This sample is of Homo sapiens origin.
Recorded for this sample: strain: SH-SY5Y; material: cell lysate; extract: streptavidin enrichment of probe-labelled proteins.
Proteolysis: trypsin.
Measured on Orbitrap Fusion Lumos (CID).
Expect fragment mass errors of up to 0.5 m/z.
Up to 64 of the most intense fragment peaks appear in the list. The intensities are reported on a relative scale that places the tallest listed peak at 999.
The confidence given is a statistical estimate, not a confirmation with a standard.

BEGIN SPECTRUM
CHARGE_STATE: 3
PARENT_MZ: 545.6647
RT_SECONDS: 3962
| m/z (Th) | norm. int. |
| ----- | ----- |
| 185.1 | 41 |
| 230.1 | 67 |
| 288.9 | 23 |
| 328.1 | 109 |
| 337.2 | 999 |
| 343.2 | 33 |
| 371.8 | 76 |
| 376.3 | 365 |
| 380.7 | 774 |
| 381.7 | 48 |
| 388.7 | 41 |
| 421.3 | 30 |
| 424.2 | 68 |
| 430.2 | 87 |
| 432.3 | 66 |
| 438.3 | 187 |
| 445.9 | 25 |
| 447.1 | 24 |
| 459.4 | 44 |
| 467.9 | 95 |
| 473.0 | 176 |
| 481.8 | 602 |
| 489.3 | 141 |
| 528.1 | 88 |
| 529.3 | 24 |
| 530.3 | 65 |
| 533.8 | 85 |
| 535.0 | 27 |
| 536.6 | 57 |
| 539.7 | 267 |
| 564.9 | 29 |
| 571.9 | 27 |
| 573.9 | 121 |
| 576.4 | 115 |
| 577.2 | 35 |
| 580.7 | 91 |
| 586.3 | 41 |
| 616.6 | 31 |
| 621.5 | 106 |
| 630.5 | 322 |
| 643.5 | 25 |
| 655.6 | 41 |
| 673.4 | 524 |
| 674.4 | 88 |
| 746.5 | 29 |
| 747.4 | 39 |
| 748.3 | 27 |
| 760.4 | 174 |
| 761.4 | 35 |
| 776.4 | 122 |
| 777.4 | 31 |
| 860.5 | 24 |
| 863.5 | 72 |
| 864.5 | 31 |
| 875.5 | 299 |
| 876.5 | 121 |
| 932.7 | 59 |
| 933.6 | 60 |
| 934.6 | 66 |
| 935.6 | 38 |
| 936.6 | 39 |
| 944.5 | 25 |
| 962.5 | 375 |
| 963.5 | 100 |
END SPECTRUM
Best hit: LNHVAAGLVSPSLK[TMT6plex]
Estimated probability: 99%
Mods: a TMT 6/10/11-plex tag on K14; Elemental formula: C71[13C]4H128N19[15N]O20; Monoisotopic mass: 1633.9718 Da; Precursor mass error: +0.3 ppm; Bond coverage: 7 of 13; Organism: Homo sapiens; Measured neutral mass: 1633.972 Da
Fragment assignments: 376.3 y1 +K[TMT6plex], 489.3 y2 +L, 576.4 y3 +S, 673.4 y4 +P, 760.4 y5 +S, 380.7 y5^2+, 586.3 y10^2+, 776.4 b8, 388.7 b8^2+, 875.5 b9 +V, 438.3 b9^2+, 962.5 b10 +S, 481.8 b10^2+, 530.3 b11^2+ +P, 573.9 b12^2+ +S, 630.5 b13^2+ +L, 944.5 b10-H2O, 473.0 b10-H2O^2+, 621.5 b13-H2O^2+, 337.2 a3, 430.2 y6^2+ or b9-NH3^2+, 539.7 precursor-H2O^3+, 577.2 y3 iso1, 674.4 y4 iso1, 777.4 b8 iso1, 876.5 b9 iso1, 963.5 b10 iso1